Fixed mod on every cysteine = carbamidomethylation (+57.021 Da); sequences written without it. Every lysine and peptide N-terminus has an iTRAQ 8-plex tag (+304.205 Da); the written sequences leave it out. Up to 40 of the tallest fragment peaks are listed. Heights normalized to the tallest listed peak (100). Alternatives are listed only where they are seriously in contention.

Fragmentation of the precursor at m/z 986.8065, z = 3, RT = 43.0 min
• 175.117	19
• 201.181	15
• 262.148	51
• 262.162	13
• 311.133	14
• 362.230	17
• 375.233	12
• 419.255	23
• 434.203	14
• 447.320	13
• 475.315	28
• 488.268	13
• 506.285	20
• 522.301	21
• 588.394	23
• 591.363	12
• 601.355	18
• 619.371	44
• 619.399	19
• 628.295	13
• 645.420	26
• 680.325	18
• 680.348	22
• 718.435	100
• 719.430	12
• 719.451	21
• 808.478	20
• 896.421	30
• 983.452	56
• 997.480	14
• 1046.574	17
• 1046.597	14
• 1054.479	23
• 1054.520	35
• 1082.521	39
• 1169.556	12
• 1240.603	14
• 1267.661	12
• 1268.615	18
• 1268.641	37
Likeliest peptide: NSLVPSGSIADEEDADGTMNEFLSR
Probability correct: 99%
Monoisotopic mass: 2957.3867 Da; Precursor error: +3.7 ppm; Matched intensity: 44%; Cleavages seen: 12 of 24; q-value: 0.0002; Source protein: PROP1-like PPR domain-containing protein (Ahy_B06g086126, A0A444YWU7); Residues whose order the peaks leave open: P5-S8, I9-D16, M19-E21
Fragment assignments:
• 175.117	19 [y1]
• 201.181	15 [none]
• 262.148	51 [y2]
• 262.162	13 [none]
• 311.133	14 [none]
• 362.230	17 [none]
• 375.233	12 [y3]
• 419.255	23 [b1]
• 434.203	14 [none]
• 447.320	13 [none]
• 475.315	28 [none]
• 488.268	13 [b2-H2O]
• 506.285	20 [b2]
• 522.301	21 [y4]
• 588.394	23 [none]
• 591.363	12 [a3]
• 601.355	18 [b3-H2O]
• 619.371	44 [b3]
• 619.399	19 [none]
• 628.295	13 [none]
• 645.420	26 [none]
• 680.325	18 [none]
• 680.348	22 [none]
• 718.435	100 [b4]
• 719.430	12 [none]
• 719.451	21 [none]
• 808.478	20 [none]
• 896.421	30 [y7]
• 983.452	56 [none]
• 997.480	14 [y8]
• 1046.574	17 [b8]
• 1046.597	14 [none]
• 1054.479	23 [y9]
• 1054.520	35 [none]
• 1082.521	39 [none]
• 1169.556	12 [none]
• 1240.603	14 [none]
• 1267.661	12 [none]
• 1268.615	18 [none]
• 1268.641	37 [none]

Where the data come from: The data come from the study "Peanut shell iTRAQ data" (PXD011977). The sample analysed here came from Arachis hypogaea. The sample: run type: fraction series; material: shell; extract: high-pH reversed-phase peptide fraction; itraq channels: mixed treatment conditions. Proteolytic enzyme: trypsin. Which instrument? TripleTOF 5600.